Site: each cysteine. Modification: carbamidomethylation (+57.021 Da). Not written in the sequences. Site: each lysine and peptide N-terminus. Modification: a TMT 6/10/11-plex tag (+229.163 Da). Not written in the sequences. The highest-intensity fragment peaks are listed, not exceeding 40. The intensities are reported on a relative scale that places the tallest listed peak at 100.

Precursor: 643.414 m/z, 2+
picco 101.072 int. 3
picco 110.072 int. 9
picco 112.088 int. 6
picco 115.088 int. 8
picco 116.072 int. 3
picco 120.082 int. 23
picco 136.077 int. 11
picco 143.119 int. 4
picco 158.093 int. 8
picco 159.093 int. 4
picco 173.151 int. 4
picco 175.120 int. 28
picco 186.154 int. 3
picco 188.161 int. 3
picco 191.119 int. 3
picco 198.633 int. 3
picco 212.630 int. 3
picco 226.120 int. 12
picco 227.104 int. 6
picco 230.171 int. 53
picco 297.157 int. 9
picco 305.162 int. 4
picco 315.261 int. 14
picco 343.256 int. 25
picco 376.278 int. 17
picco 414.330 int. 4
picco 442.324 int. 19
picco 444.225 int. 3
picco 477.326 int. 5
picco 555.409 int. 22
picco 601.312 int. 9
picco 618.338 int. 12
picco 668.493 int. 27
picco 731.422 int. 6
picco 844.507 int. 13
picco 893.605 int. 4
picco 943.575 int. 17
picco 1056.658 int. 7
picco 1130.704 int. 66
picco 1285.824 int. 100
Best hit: LVILPQAFR
Probability correct: 99%
Elemental formula: C59[13C]4H105N14[15N]O13
Theoretical neutral mass: 1284.8121 Da
Intensity explained: 73%
Cleavages seen: 6 of 8
Protein match: Glutamate/aspartate import permease protein GltK (gltK, Q0KEE7)
Residues: 146-154
Organism: Cupriavidus necator
Observed mass: 1284.813 Da
Peak labels: 101.072 is imm Q, 112.088 is imm R-NH3, 120.082 is imm F, 158.093 is y1-NH3, 175.120 is y1, 226.120 is int PQ, 230.171 is tag ion, 297.157 is int PQA, 305.162 is y2-NH3, 315.261 is a1, 343.256 is b1, 414.330 is a2, 442.324 is b2, 444.225 is int PQAF, 555.409 is b3, 601.312 is y5-NH3, 618.338 is y5, 668.493 is b4, 731.422 is y6, 844.507 is y7, 893.605 is b6, 943.575 is y8, 1285.824 is p

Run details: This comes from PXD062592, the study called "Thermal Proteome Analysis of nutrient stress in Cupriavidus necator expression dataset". Sample species: Cupriavidus necator H16. Sample conditions: strain: H16; material: cells. Proteolytic enzyme: trypsin. Instrument | Q Exactive. Fragment peaks have been charge-reduced to 1+ wherever their charge could be determined.